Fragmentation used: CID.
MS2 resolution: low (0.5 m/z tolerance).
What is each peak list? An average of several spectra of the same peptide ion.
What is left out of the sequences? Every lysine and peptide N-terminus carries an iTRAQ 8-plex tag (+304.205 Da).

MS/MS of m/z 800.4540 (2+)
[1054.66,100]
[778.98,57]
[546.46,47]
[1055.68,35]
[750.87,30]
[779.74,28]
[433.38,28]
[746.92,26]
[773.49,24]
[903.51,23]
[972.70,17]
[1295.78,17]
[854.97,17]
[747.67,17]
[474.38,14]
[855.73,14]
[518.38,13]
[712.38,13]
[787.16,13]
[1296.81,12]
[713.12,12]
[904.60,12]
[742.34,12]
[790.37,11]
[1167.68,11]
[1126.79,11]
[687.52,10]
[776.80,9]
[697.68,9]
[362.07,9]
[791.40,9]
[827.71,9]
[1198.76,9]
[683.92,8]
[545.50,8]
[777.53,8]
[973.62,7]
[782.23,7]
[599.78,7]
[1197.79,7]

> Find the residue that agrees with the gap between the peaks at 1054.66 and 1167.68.
The two peaks differ by 113.02; this matches leucine or isoleucine (L/I), residue mass 113.08.

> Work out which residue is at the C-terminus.
R, that is, arginine.

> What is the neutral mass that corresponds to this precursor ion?
In daltons, 1598.893, from (m/z − 1.00728) × 2.

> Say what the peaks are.
1054.66 [y10], 546.46 [b3], 1055.68 [y10 13C], 433.38 [b2], 773.49 [y7], 474.38 [y4], 518.38 [a3], 1167.68 [y11], 1126.79 [b9], 827.71 [b6], 1197.79 [b10]

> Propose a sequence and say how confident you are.
GAIPALPSDAEVR
Confidence: secure

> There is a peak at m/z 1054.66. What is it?
Ion: y10. m/z: 1054.66. Corresponds to the last 10 residues (PALPSDAEVR), charge 1+.

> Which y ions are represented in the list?
y4, y7, y10 and y11.

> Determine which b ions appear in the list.
b2, b3, b6, b9 and b10.

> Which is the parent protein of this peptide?
Probable fructokinase-1 (At2g31390, Q9SID0), residues 307 to 319.